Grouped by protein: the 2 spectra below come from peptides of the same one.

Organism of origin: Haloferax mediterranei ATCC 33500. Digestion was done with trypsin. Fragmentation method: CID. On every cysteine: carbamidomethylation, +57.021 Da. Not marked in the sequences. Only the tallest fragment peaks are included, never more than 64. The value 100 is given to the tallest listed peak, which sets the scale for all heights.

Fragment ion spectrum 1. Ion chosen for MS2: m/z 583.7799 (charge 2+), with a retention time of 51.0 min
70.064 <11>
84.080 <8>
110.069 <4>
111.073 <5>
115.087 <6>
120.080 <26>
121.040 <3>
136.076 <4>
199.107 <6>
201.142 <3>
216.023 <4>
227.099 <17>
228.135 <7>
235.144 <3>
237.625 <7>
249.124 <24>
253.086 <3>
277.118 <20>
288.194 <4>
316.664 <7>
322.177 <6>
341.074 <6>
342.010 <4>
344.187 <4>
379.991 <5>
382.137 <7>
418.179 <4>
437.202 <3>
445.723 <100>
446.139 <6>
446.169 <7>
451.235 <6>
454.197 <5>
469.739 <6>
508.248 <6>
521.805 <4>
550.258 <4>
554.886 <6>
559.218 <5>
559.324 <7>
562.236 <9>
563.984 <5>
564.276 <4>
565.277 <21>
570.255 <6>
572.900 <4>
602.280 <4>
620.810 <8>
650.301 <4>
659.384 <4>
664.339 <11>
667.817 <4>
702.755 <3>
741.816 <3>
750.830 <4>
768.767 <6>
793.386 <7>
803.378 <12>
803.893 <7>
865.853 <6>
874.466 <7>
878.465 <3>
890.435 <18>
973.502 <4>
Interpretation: FEPEVGGEFR [confident, 99%]
Explained peaks: 445.723 y8++; 120.080 immonium F; 249.124 a2; 565.277 y5; 277.118 b2; 890.435 y8; 70.064 immonium P; 664.339 y6; 793.386 y7; 508.248 y4; 451.235 y3; 602.280 b5; 437.202 y8-NH3++

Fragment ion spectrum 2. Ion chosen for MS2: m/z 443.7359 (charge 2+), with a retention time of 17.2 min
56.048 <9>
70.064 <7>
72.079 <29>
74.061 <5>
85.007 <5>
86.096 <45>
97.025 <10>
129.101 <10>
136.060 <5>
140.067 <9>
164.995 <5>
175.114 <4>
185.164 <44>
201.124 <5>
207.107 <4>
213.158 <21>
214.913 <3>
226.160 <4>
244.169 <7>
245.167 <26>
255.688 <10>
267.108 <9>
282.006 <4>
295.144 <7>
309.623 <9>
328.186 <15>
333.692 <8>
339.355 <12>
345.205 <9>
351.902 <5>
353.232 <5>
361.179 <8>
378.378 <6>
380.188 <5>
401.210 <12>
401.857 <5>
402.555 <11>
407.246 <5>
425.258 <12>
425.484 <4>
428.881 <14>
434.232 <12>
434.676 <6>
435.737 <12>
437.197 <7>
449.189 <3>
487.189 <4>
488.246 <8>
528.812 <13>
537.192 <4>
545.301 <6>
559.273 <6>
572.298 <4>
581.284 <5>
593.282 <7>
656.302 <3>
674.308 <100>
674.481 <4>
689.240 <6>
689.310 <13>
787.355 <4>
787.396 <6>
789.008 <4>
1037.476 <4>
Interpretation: VIDASPER [confident, 99%]
Explained peaks: 674.308 y6; 86.096 immonium L/I; 185.164 a2; 72.079 immonium V; 213.158 b2; 328.186 b3; 401.210 y3; 488.246 y4; 70.064 immonium P; 559.273 y5; 787.396 y7; 656.302 y6-H2O

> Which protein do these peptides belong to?
Activator of Hsp90 ATPase homologue 1/2-like C-terminal domain-containing protein (HFX_5202, I3R9X6).

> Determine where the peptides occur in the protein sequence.
VIDASPER (26-33), FEPEVGGEFR (60-69).

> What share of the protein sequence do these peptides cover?
In residues: 18 of 164, or 11%.